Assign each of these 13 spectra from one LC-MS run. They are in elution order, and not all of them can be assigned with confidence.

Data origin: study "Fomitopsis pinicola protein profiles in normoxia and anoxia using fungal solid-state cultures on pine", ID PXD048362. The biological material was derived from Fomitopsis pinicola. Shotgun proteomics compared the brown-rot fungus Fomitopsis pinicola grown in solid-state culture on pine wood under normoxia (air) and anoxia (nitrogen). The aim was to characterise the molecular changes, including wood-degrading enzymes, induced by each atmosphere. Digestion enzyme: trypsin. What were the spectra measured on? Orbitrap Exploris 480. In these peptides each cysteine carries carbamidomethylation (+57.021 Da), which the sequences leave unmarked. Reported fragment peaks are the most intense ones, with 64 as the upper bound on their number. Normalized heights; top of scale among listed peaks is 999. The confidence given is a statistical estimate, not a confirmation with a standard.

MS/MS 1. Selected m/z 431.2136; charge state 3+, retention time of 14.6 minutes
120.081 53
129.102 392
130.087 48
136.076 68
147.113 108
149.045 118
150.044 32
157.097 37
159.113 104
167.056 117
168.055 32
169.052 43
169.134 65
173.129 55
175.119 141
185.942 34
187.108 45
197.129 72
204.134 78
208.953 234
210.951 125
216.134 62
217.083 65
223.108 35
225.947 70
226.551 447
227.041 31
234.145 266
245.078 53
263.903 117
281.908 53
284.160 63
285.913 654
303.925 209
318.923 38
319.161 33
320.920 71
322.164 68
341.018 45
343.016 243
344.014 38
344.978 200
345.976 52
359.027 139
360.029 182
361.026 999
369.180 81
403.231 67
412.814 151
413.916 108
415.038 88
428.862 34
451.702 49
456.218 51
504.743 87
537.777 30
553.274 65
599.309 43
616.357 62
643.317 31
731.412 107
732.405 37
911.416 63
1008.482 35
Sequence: VSPPSDGPVHDGK
Certainty: 90%
Order not fixed by the main ion series: V1-S2, S5-V9
Peaks accounted for:
120.081 53 unknown
129.102 392 y1-H2O
130.087 48 y1-NH3
136.076 68 unknown
147.113 108 y1
149.045 118 unknown
150.044 32 unknown
157.097 37 unknown
159.113 104 a2
167.056 117 unknown
168.055 32 unknown
169.052 43 unknown
169.134 65 unknown
173.129 55 unknown
175.119 141 unknown
185.942 34 unknown
187.108 45 b2
197.129 72 unknown
204.134 78 y2
208.953 234 unknown
210.951 125 unknown
216.134 62 unknown
217.083 65 unknown
223.108 35 unknown
225.947 70 unknown
226.551 447 unknown
227.041 31 unknown
234.145 266 unknown
245.078 53 unknown
263.903 117 unknown
281.908 53 unknown
284.160 63 b3
285.913 654 unknown
303.925 209 unknown
318.923 38 unknown
319.161 33 y3
320.920 71 unknown
322.164 68 unknown
341.018 45 unknown
343.016 243 unknown
344.014 38 unknown
344.978 200 unknown
345.976 52 unknown
359.027 139 unknown
360.029 182 unknown
361.026 999 unknown
369.180 81 y11+++
403.231 67 unknown
412.814 151 unknown
413.916 108 unknown
415.038 88 unknown
428.862 34 unknown
451.702 49 unknown
456.218 51 y4
504.743 87 y10++
537.777 30 unknown
553.274 65 y11++
599.309 43 unknown
616.357 62 unknown
643.317 31 unknown
731.412 107 unknown
732.405 37 unknown
911.416 63 y9
1008.482 35 y10

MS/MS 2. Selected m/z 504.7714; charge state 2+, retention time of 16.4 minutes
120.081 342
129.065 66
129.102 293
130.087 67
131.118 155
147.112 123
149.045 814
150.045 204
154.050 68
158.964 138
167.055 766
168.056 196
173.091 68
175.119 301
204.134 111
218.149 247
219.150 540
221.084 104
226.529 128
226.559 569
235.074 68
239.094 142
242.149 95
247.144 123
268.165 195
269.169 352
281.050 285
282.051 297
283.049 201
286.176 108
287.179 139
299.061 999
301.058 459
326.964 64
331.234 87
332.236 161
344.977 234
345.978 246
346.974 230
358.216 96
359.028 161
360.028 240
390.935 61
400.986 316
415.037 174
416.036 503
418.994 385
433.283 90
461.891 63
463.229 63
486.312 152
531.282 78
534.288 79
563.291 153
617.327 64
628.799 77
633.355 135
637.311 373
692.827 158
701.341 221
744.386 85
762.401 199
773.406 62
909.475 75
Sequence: VFEVSKDGK
Certainty: 90%
Order not fixed by the main ion series: S5-D7
Peaks accounted for:
120.081 342 immonium F
129.065 66 unknown
129.102 293 y1-H2O
130.087 67 y1-NH3
131.118 155 unknown
147.112 123 y1
149.045 814 unknown
150.045 204 unknown
154.050 68 unknown
158.964 138 unknown
167.055 766 unknown
168.056 196 unknown
173.091 68 unknown
175.119 301 unknown
204.134 111 y2
218.149 247 unknown
219.150 540 a2
221.084 104 unknown
226.529 128 unknown
226.559 569 unknown
235.074 68 unknown
239.094 142 unknown
242.149 95 unknown
247.144 123 b2
268.165 195 unknown
269.169 352 unknown
281.050 285 unknown
282.051 297 unknown
283.049 201 unknown
286.176 108 unknown
287.179 139 unknown
299.061 999 unknown
301.058 459 unknown
326.964 64 unknown
331.234 87 unknown
332.236 161 unknown
344.977 234 unknown
345.978 246 unknown
346.974 230 unknown
358.216 96 unknown
359.028 161 unknown
360.028 240 unknown
390.935 61 unknown
400.986 316 unknown
415.037 174 unknown
416.036 503 unknown
418.994 385 unknown
433.283 90 unknown
461.891 63 unknown
463.229 63 unknown
486.312 152 unknown
531.282 78 unknown
534.288 79 y5
563.291 153 unknown
617.327 64 unknown
628.799 77 unknown
633.355 135 y6
637.311 373 unknown
692.827 158 unknown
701.341 221 unknown
744.386 85 y7-H2O
762.401 199 y7
773.406 62 unknown
909.475 75 y8

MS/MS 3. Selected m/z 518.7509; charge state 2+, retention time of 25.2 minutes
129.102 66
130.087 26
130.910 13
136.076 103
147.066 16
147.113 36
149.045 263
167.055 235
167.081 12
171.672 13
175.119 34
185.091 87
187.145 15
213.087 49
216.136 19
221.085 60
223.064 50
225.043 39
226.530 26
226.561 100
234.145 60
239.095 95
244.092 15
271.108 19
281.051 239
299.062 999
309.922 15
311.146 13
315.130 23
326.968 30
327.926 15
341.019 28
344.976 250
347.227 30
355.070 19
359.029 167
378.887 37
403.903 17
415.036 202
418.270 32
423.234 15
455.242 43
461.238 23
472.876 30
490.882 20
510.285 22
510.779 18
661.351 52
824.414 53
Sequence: DPYNEAISK
Certainty: 90%
Order not fixed by the main ion series: N4-E5
Peaks accounted for:
129.102 66 y1-H2O
130.087 26 y1-NH3
130.910 13 unknown
136.076 103 immonium Y
147.066 16 unknown
147.113 36 y1
149.045 263 unknown
167.055 235 unknown
167.081 12 unknown
171.672 13 unknown
175.119 34 unknown
185.091 87 a2
187.145 15 unknown
213.087 49 b2
216.136 19 y2-H2O
221.085 60 unknown
223.064 50 unknown
225.043 39 unknown
226.530 26 unknown
226.561 100 unknown
234.145 60 y2
239.095 95 unknown
244.092 15 unknown
271.108 19 unknown
281.051 239 unknown
299.062 999 unknown
309.922 15 unknown
311.146 13 unknown
315.130 23 unknown
326.968 30 unknown
327.926 15 unknown
341.019 28 unknown
344.976 250 unknown
347.227 30 y3
355.070 19 unknown
359.029 167 unknown
378.887 37 unknown
403.903 17 unknown
415.036 202 unknown
418.270 32 y4
423.234 15 unknown
455.242 43 unknown
461.238 23 y8++
472.876 30 unknown
490.882 20 unknown
510.285 22 unknown
510.779 18 unknown
661.351 52 y6
824.414 53 y7

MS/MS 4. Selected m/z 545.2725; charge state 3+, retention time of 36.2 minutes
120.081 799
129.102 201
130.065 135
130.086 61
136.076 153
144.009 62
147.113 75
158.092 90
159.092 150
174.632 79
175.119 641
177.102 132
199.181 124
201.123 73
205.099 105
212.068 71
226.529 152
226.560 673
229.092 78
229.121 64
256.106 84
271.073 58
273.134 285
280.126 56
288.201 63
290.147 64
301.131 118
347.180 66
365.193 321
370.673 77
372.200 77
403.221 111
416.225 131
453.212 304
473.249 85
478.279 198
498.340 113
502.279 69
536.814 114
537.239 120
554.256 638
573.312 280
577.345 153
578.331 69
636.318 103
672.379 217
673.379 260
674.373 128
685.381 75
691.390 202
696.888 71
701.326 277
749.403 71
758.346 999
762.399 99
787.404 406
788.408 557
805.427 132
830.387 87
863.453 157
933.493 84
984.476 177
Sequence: LNHIVNNAGFTYDR
Certainty: 99%
Order not fixed by the main ion series: L1-H3
Peaks accounted for:
120.081 799 immonium F
129.102 201 unknown
130.065 135 unknown
130.086 61 unknown
136.076 153 immonium Y
144.009 62 unknown
147.113 75 unknown
158.092 90 y1-NH3
159.092 150 unknown
174.632 79 unknown
175.119 641 y1
177.102 132 internal-GF-CO
199.181 124 unknown
201.123 73 unknown
205.099 105 internal-GF
212.068 71 unknown
226.529 152 unknown
226.560 673 unknown
229.092 78 internal-NN
229.121 64 unknown
256.106 84 unknown
271.073 58 unknown
273.134 285 unknown
280.126 56 unknown
288.201 63 unknown
290.147 64 y2
301.131 118 unknown
347.180 66 b3-H2O
365.193 321 b3
370.673 77 y6-H2O++
372.200 77 unknown
403.221 111 b7++
416.225 131 unknown
453.212 304 y3
473.249 85 unknown
478.279 198 b4
498.340 113 unknown
502.279 69 unknown
536.814 114 unknown
537.239 120 y4-NH3
554.256 638 y4
573.312 280 unknown
577.345 153 b5
578.331 69 unknown
636.318 103 unknown
672.379 217 unknown
673.379 260 b6-H2O
674.373 128 b6-NH3
685.381 75 unknown
691.390 202 b6
696.888 71 unknown
701.326 277 y5
749.403 71 unknown
758.346 999 y6
762.399 99 unknown
787.404 406 unknown
788.408 557 b7-NH3
805.427 132 b7
830.387 87 unknown
863.453 157 unknown
933.493 84 b9
984.476 177 unknown

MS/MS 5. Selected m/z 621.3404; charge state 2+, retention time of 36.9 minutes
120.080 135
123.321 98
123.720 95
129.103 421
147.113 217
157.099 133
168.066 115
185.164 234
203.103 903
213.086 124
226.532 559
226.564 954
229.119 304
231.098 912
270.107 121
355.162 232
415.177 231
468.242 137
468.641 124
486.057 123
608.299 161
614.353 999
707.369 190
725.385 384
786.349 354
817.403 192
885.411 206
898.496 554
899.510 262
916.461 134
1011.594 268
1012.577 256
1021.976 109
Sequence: TELGVQPAGEIK
Certainty: 90%
Order not fixed by the main ion series: T1-E2, G4-Q6, A8-I11
Peaks accounted for:
120.080 135 unknown
123.321 98 unknown
123.720 95 unknown
129.103 421 y1-H2O
147.113 217 y1
157.099 133 internal-GV
168.066 115 unknown
185.164 234 unknown
203.103 903 a2
213.086 124 b2-H2O
226.532 559 unknown
226.564 954 unknown
229.119 304 unknown
231.098 912 b2
270.107 121 unknown
355.162 232 internal-PAGE
415.177 231 unknown
468.242 137 unknown
468.641 124 unknown
486.057 123 unknown
608.299 161 unknown
614.353 999 y6
707.369 190 b7-H2O
725.385 384 b7
786.349 354 unknown
817.403 192 unknown
885.411 206 unknown
898.496 554 y9
899.510 262 unknown
916.461 134 unknown
1011.594 268 y10
1012.577 256 unknown
1021.976 109 unknown

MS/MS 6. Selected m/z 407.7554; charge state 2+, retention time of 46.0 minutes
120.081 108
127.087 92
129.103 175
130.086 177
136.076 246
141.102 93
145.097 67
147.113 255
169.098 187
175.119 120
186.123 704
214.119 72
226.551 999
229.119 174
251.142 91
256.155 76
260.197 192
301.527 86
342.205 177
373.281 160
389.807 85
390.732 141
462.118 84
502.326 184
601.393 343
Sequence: NVVELLK
Certainty: 99%
Order not fixed by the main ion series: N1-V2
Peaks accounted for:
120.081 108 unknown
127.087 92 unknown
129.103 175 y1-H2O
130.086 177 y1-NH3
136.076 246 unknown
141.102 93 unknown
145.097 67 unknown
147.113 255 y1
169.098 187 unknown
175.119 120 unknown
186.123 704 a2
214.119 72 b2
226.551 999 unknown
229.119 174 internal-VE
251.142 91 unknown
256.155 76 unknown
260.197 192 y2
301.527 86 unknown
342.205 177 internal-VEL
373.281 160 y3
389.807 85 unknown
390.732 141 unknown
462.118 84 unknown
502.326 184 y4
601.393 343 y5

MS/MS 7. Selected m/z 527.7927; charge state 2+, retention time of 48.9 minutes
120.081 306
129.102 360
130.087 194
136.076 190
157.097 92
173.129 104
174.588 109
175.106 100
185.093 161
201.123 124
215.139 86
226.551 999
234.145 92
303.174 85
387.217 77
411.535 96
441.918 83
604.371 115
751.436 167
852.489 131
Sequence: TTTFASLVSK
Certainty: 90%
Order not fixed by the main ion series: A5-V8, S9-K10
Peaks accounted for:
120.081 306 immonium F
129.102 360 y1-H2O
130.087 194 y1-NH3
136.076 190 unknown
157.097 92 unknown
173.129 104 unknown
174.588 109 unknown
175.106 100 a2
185.093 161 b2-H2O
201.123 124 unknown
215.139 86 unknown
226.551 999 unknown
234.145 92 y2
303.174 85 unknown
387.217 77 unknown
411.535 96 unknown
441.918 83 unknown
604.371 115 y6
751.436 167 y7
852.489 131 y8

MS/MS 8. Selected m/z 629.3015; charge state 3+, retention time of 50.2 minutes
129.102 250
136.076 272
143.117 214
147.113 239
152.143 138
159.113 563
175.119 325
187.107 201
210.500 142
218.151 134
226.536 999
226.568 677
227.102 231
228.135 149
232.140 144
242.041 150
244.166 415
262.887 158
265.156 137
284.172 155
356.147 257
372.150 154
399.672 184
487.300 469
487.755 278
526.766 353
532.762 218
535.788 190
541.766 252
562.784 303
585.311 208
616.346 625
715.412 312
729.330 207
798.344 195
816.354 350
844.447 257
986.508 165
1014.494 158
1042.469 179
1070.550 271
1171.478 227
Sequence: DAREEGASPEEVEAAIGR
Certainty: 90%
Order not fixed by the main ion series: D1-A7, P9-E10, A14-I16
Peaks accounted for:
129.102 250 unknown
136.076 272 unknown
143.117 214 unknown
147.113 239 unknown
152.143 138 unknown
159.113 563 unknown
175.119 325 y1
187.107 201 unknown
210.500 142 unknown
218.151 134 unknown
226.536 999 unknown
226.568 677 unknown
227.102 231 unknown
228.135 149 unknown
232.140 144 y2
242.041 150 unknown
244.166 415 unknown
262.887 158 unknown
265.156 137 unknown
284.172 155 unknown
356.147 257 internal-PEE
372.150 154 unknown
399.672 184 b8-H2O++
487.300 469 y5
487.755 278 unknown
526.766 353 y10-H2O++
532.762 218 unknown
535.788 190 unknown
541.766 252 unknown
562.784 303 unknown
585.311 208 unknown
616.346 625 y6
715.412 312 y7
729.330 207 b7
798.344 195 b8-H2O
816.354 350 b8
844.447 257 y8
986.508 165 unknown
1014.494 158 unknown
1042.469 179 unknown
1070.550 271 y10
1171.478 227 b11

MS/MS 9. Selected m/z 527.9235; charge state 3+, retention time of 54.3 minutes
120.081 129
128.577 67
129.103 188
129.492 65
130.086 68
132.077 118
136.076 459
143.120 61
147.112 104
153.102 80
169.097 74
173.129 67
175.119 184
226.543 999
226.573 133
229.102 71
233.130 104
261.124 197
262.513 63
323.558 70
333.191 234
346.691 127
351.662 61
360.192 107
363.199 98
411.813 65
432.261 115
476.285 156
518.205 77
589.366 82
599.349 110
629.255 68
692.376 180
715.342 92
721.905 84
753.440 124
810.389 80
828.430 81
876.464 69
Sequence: NCDKQMLPYVWK
Certainty: 90%
Order not fixed by the main ion series: N1-K4, Q5-L7, P8-Y9
Peaks accounted for:
120.081 129 unknown
128.577 67 unknown
129.103 188 y1-H2O
129.492 65 unknown
130.086 68 y1-NH3
132.077 118 unknown
136.076 459 immonium Y
143.120 61 unknown
147.112 104 y1
153.102 80 unknown
169.097 74 unknown
173.129 67 unknown
175.119 184 unknown
226.543 999 unknown
226.573 133 unknown
229.102 71 unknown
233.130 104 unknown
261.124 197 unknown
262.513 63 unknown
323.558 70 unknown
333.191 234 y2
346.691 127 y5++
351.662 61 unknown
360.192 107 internal-PYV
363.199 98 unknown
411.813 65 unknown
432.261 115 y3
476.285 156 unknown
518.205 77 b4
589.366 82 unknown
599.349 110 unknown
629.255 68 unknown
692.376 180 y5
715.342 92 unknown
721.905 84 unknown
753.440 124 unknown
810.389 80 unknown
828.430 81 unknown
876.464 69 unknown

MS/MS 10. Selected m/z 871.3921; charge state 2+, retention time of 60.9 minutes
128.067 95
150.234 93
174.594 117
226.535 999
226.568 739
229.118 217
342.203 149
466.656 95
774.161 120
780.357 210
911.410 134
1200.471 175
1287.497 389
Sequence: EVLISCEMPSYEER
Certainty: 90%
Order not fixed by the main ion series: E1-V2, C6-E7, P9-R14
Peaks accounted for:
128.067 95 unknown
150.234 93 unknown
174.594 117 unknown
226.535 999 unknown
226.568 739 unknown
229.118 217 b2
342.203 149 b3
466.656 95 unknown
774.161 120 unknown
780.357 210 y6
911.410 134 y7
1200.471 175 y9
1287.497 389 y10

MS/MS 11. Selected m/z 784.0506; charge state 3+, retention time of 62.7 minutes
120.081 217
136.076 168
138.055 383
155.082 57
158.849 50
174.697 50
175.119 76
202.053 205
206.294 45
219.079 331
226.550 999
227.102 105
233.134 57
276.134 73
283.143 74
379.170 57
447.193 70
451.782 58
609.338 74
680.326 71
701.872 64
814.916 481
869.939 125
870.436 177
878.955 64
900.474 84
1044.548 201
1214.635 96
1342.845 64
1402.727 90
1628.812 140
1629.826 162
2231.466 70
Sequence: AM[Oxidation]IDFQPESTGLGSYKGTYIR
Certainty: 90%
Order not fixed by the main ion series: A1-M2, I3-D4, P7-E8, S9-T10, G11-L12, G13-K16, G17-I20
Peaks accounted for:
120.081 217 immonium F
136.076 168 immonium Y
138.055 383 unknown
155.082 57 b2-CH4SO
158.849 50 unknown
174.697 50 unknown
175.119 76 y1
202.053 205 unknown
206.294 45 unknown
219.079 331 b2
226.550 999 unknown
227.102 105 internal-PE
233.134 57 unknown
276.134 73 internal-FQ
283.143 74 unknown
379.170 57 unknown
447.193 70 b4
451.782 58 unknown
609.338 74 y5
680.326 71 unknown
701.872 64 y13++
814.916 481 y15++
869.939 125 y16-H2O++
870.436 177 y16-NH3++
878.955 64 y16++
900.474 84 unknown
1044.548 201 y9
1214.635 96 y11
1342.845 64 unknown
1402.727 90 y13
1628.812 140 y15
1629.826 162 y15 isotope
2231.466 70 unknown

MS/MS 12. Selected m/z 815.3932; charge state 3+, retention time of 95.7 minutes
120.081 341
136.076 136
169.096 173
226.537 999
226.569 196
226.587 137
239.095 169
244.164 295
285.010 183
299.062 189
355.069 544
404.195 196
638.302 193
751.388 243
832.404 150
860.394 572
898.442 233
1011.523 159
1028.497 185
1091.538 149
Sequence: MSRGEEGLPAFEELFLYACPK
Certainty: 90%
Order not fixed by the main ion series: M1-L8, P9-A10, F11-E13, Y17-A18, P20-K21
Peaks accounted for:
120.081 341 immonium F
136.076 136 immonium Y
169.096 173 internal-PA
226.537 999 unknown
226.569 196 unknown
226.587 137 unknown
239.095 169 unknown
244.164 295 y2
285.010 183 unknown
299.062 189 unknown
355.069 544 unknown
404.195 196 y3
638.302 193 y5
751.388 243 y6
832.404 150 unknown
860.394 572 b8
898.442 233 y7
1011.523 159 y8
1028.497 185 b10
1091.538 149 unknown

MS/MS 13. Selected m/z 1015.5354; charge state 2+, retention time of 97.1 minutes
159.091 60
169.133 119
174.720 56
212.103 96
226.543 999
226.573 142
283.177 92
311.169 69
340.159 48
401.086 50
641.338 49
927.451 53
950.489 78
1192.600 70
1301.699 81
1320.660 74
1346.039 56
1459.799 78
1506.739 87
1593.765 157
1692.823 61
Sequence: GGPVLM[Oxidation]SAASGLDIALWDIK
Certainty: 60%
Not ruled out: none of these, probability 40%
Peaks accounted for:
159.091 60 immonium W
169.133 119 unknown
174.720 56 unknown
212.103 96 b3
226.543 999 unknown
226.573 142 unknown
283.177 92 a4
311.169 69 b4
340.159 48 unknown
401.086 50 unknown
641.338 49 unknown
927.451 53 unknown
950.489 78 unknown
1192.600 70 unknown
1301.699 81 y12
1320.660 74 unknown
1346.039 56 unknown
1459.799 78 y14
1506.739 87 unknown
1593.765 157 unknown
1692.823 61 unknown
Probably mixed in: GPNAVSWQEIEAPLFSMR (2+, m/z 1016.50): b4 340.159; y10 1192.600; y11 1320.660; y12 1506.739; y13 1593.765